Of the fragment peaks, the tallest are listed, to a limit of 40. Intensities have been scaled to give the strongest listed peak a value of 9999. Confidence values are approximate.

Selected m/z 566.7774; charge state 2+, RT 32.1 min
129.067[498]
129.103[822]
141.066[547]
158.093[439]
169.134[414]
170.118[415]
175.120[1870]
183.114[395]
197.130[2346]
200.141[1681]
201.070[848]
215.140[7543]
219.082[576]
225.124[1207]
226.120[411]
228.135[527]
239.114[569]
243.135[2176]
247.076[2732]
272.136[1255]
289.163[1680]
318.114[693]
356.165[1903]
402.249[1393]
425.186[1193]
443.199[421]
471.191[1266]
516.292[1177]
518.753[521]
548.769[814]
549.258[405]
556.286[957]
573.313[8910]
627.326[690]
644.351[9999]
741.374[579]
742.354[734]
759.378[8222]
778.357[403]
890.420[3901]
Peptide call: ELMDAGNINR, 0.99
Chemical formula: C45H77N15O17S | Calculated monoisotopic mass: 1131.5343 Da | Precursor error: +5.3 ppm | Organism: Homo sapiens | Observed mass: 1131.540 Da | Residues the ladder does not order: E1-L2
Labelled peaks: 644.35 is y6; 573.31 is y5; 759.38 is y7; 215.14 is a2; 890.42 is y8; 247.08 is internal MD; 243.14 is b2; 356.17 is b3-H2O; 175.12 is y1; 200.14 is internal NI-CO; 289.16 is y2; 402.25 is y3; 471.19 is b4-H2O; 272.14 is y2-NH3; 225.12 is b2-H2O; 516.29 is y4; 556.29 is y5-NH3; 742.35 is y7-NH3; 318.11 is internal MDA; 627.33 is y6-NH3; 741.37 is y7-H2O; 219.08 is internal MD-CO; 228.14 is internal NI; 129.07 is internal AG; 158.09 is y1-NH3

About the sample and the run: The sample originates from Homo sapiens. Precursors were fragmented using HCD.